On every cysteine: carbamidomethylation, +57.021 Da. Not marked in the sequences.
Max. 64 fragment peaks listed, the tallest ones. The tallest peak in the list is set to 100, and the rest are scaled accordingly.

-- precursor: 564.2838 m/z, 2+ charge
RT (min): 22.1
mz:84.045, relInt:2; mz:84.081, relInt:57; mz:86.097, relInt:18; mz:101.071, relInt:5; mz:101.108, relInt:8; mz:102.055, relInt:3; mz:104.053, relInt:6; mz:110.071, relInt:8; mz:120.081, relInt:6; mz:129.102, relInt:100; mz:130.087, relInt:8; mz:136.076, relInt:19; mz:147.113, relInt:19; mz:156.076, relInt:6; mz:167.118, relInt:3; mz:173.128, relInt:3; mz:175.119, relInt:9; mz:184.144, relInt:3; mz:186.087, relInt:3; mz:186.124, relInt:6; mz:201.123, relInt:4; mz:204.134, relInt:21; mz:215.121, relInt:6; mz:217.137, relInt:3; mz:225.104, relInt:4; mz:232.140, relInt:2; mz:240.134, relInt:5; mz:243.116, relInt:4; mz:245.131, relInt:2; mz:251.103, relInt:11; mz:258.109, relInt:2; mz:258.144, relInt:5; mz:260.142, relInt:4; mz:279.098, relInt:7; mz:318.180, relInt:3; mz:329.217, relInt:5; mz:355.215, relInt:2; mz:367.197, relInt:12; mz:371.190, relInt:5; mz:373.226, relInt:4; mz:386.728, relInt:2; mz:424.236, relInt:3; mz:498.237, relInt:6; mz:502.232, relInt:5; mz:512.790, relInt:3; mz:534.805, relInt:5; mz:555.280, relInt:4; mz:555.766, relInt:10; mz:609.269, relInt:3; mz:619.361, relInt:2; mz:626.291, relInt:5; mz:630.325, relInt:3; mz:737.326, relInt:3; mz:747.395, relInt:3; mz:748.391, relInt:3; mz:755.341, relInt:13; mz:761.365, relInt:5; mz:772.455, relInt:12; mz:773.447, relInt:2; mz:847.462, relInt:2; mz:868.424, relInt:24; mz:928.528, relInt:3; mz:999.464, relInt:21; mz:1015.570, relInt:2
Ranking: {"KMIEQMYGK": "99%"}
Elemental formula: C49H82N12O14S2; Monoisotopic mass: 1126.5515 Da; Precursor error: +1.4 ppm; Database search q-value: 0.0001
Assigned peaks:
* 147.113 = y1
* 204.134 = y2
* 367.197 = y3
* 498.237 = y4
* 626.291 = y5
* 755.341 = y6
* 868.424 = y7
* 999.464 = y8
* 260.142 = b2
* 373.226 = b3
* 630.325 = b5
* 761.365 = b6
* 129.102 = y1-H2O
* 130.087 = y1-NH3
* 186.124 = y2-H2O
* 609.269 = y5-NH3
* 737.326 = y6-H2O
* 243.116 = b2-NH3
* 355.215 = b3-H2O
* 101.108 = a1
* 555.280 = precursor-H2O²⁺
* 555.766 = precursor-NH3²⁺
* 217.137 = internal-MI-CO
* 245.131 = internal-MI
* 258.109 = internal-EQ
* 371.190 = internal-IEQ
* 502.232 = internal-MIEQ
* 84.045 = E-H2O immonium
* 84.081 = K-NH3 immonium
* 86.097 = L/I immonium
* 101.071 = Q immonium
* 102.055 = E immonium
* 104.053 = M immonium
* 136.076 = Y immonium

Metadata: Protease: trypsin.